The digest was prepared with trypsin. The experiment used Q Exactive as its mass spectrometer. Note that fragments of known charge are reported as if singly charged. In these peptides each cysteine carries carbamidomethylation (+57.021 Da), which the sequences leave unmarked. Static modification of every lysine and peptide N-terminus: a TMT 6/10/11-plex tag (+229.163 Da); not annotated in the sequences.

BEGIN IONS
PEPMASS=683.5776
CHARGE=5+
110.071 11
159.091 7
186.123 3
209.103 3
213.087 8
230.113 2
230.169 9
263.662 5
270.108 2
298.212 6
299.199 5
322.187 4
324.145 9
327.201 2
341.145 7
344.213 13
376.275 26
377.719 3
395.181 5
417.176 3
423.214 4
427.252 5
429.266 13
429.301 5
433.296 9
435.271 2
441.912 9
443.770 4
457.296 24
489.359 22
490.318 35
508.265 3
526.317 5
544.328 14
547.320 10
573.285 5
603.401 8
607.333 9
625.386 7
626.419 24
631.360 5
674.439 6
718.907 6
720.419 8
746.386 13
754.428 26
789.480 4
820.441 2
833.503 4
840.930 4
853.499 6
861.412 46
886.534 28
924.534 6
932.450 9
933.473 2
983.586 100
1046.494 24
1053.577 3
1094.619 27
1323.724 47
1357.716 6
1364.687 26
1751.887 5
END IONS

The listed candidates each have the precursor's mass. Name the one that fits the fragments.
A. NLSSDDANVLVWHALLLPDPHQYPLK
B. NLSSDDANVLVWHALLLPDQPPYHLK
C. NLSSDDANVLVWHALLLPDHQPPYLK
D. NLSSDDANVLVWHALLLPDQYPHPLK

B
Matched b and y fragment ions: 17 for A, 21 for B, 17 for C and 18 for D.

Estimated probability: 0.99
Matched peaks: y1 (376.275) | y2 (489.359) | y3 (626.419) | y4 (789.480) | y5 (886.534) | y5²⁺ (443.770) | y6 (983.586) | y9 (1323.724) | y9³⁺ (441.912) | y10²⁺ (718.907) | b1 (344.213) | b2 (457.296) | b3 (544.328) | b4 (631.360) | b5 (746.386) | b6 (861.412) | b7 (932.450) | b8 (1046.494) | b11 (1357.716) | b13²⁺ (840.930) | b14 (1751.887) | b3-H2O (526.317) | a2 (429.301) | internal HA (209.103) | internal PD (213.087) | internal ALL (298.212) | internal HAL (322.187) | internal WH (324.145) | internal NVL (327.201) | internal PDQ (341.145) | internal WHA (395.181) | internal VWH (423.214) | internal HALL (435.271) | internal WHAL (508.265) | immonium H (110.071) | immonium W (159.091) | intact tag (230.169)